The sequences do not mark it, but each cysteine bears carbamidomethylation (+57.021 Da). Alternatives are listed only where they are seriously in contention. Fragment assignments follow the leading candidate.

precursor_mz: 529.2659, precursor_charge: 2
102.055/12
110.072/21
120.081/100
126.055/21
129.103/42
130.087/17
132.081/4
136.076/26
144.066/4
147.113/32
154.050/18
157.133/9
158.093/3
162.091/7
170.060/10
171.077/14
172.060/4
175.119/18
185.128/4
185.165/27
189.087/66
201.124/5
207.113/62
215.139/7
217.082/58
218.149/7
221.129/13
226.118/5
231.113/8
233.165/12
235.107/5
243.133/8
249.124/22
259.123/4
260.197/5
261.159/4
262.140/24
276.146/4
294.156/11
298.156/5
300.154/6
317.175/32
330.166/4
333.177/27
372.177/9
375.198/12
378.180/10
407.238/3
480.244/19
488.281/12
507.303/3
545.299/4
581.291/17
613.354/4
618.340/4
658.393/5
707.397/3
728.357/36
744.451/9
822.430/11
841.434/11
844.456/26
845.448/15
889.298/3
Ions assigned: 147.11 is y1; 262.14 is y2; 333.18 is y3; 480.24 is y4; 581.29 is y5; 728.36 is y6; 217.08 is b2; 330.17 is b3; 129.10 is y1-H2O; 130.09 is y1-NH3; 189.09 is a2; 215.14 is int(EI-CO); 221.13 is int(FT-CO); 231.11 is int(FT-H2O); 233.17 is int(IF-CO); 243.13 is int(EI); 249.12 is int(FT); 261.16 is int(IF); 102.06 is imm(E); 120.08 is imm(F)
Assignment: SEIFTFADK
Assignment confidence: 99%
Runners-up: n/a
Explained intensity: 52%
Backbone bonds with an ion: 7 of 8
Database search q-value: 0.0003
Precursor neutral mass: 1056.517 Da
Order not shown by the fragments: S1-E2

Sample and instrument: The sample: organism: Treponema pedis; material: cell pellet. Digestion of the proteins employed trypsin. Instrument | Q Exactive.